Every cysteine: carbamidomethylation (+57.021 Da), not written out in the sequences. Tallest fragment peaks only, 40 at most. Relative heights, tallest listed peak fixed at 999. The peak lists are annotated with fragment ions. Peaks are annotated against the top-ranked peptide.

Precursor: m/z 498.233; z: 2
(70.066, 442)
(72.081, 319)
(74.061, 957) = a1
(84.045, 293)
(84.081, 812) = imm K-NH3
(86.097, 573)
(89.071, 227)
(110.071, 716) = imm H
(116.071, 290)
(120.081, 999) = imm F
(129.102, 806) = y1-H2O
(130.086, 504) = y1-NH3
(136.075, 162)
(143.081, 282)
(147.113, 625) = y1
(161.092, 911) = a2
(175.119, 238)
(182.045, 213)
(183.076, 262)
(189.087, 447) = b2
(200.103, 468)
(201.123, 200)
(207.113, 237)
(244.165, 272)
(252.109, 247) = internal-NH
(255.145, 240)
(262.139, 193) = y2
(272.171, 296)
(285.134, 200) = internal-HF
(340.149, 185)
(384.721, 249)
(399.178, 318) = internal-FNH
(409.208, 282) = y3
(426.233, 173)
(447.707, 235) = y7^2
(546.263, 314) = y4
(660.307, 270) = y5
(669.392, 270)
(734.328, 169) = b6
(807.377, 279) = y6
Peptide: TSFNHFDK
Estimated confidence: very strong
Close rivals: nothing close
PTMs: none
Explained intensity: 61%
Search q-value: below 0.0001
Source protein: Alpha-actinin-4 isoform X2 (actn4, A0A8M9QL95)
Order not shown by the fragments: none

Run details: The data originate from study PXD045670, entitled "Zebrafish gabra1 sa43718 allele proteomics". Sample organism: Danio rerio. Experimental condition: material: whole brain homogenate. Peptides were produced with trypsin as the protease. Mass spectrometer used: Q Exactive.